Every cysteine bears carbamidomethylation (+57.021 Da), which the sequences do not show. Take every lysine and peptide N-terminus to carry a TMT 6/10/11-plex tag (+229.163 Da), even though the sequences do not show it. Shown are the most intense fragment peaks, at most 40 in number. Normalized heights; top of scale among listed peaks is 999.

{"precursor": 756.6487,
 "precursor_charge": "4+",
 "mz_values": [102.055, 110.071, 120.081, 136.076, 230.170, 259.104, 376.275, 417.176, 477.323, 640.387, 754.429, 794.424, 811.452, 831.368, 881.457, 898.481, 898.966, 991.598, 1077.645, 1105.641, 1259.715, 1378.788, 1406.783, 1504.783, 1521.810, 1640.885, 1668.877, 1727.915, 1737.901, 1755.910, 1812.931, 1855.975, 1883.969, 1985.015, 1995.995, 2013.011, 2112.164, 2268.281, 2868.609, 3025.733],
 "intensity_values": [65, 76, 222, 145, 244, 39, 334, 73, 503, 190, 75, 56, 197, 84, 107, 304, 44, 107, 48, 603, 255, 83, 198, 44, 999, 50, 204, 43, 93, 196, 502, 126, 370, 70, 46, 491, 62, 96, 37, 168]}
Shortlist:
- FQKENPGFDFSGAEISGNYTK 99%
Mods: only the fixed ones; Elemental formula: C129[13C]12H210N29[15N]3O41; Precursor error: +0.4 ppm; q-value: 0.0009; Neutral mass: 3022.566 Da; Order not shown by the fragments: F1-E4, P6-G7
Fragment ions: y1 = 376.275, y2 = 477.323, y3 = 640.387, y4 = 754.429, y5 = 811.452, y6 = 898.481, b4 = 991.598, b5 = 1105.641, b7 = 1259.715, b8 = 1406.783, b9 = 1521.810, b10 = 1668.877, b11 = 1755.910, b12 = 1812.931, b13 = 1883.969, b14 = 2013.011, y5-NH3 = 794.424, y6-NH3 = 881.457, b9-NH3 = 1504.783, b11-H2O = 1737.901, b14-NH3 = 1995.995, a5 = 1077.645, a8 = 1378.788, a10 = 1640.885, a11 = 1727.915, a13 = 1855.975, a14 = 1985.015, internal SGN = 259.104, internal PGFD = 417.176, imm. E = 102.055, imm. F = 120.081, imm. Y = 136.076, intact tag = 230.170

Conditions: Source organism: Homo sapiens. The sample was digested using trypsin. These spectra were measured on Q Exactive HF-X. Fragment m/z values are singly charged equivalents where a charge could be assigned, and as recorded otherwise.